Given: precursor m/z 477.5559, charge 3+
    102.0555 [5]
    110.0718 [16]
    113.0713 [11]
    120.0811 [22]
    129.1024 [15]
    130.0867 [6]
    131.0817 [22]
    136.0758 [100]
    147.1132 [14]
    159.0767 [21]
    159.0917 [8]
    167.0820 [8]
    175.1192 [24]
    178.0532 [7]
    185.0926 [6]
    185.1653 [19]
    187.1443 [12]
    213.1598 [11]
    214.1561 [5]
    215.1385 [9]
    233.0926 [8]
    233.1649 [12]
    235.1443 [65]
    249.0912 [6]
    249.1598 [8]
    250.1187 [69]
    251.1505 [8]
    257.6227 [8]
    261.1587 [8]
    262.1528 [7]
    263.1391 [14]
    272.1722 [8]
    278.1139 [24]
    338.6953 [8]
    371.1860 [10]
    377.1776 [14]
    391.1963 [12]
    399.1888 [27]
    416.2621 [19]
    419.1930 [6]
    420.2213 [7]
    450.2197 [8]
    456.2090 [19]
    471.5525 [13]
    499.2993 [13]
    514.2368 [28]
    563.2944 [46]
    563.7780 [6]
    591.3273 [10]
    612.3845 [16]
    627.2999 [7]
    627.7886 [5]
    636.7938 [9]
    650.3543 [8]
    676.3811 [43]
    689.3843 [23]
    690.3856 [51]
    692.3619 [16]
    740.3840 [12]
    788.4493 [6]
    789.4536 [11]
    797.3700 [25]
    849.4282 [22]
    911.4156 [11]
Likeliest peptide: GTM[+15.9949]TLNPWHSDR, probability 99%
PTMs: oxidation on M3; Mass error: +3.5 ppm; Explained intensity: 25%; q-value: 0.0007; Observed mass: 1429.646 Da
Fragment annotation:
110.0718 immonium H
131.0817 a2
159.0767 b2
159.0917 immonium W
175.1192 y1
257.6227 y4²⁺
278.1139 a3
377.1776 y3
399.1888 y6²⁺
456.2090 y7²⁺
471.5525 p-H2O³⁺
514.2368 y4
627.7886 y10-H2O²⁺
636.7938 y10²⁺
797.3700 y6
911.4156 y7

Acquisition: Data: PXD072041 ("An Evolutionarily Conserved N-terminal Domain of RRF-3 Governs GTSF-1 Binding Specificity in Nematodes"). Species listed for the study: Caenorhabditis briggsae and Pristionchus pacificus. Sample details: material: whole animals (gravid adults); genotype: wild type; treatment: IgG control (rabbit IgG); time: adult; extract: immunoprecipitation. The digest was prepared with trypsin. Instrument: Q Exactive Plus (fragmentation by HCD).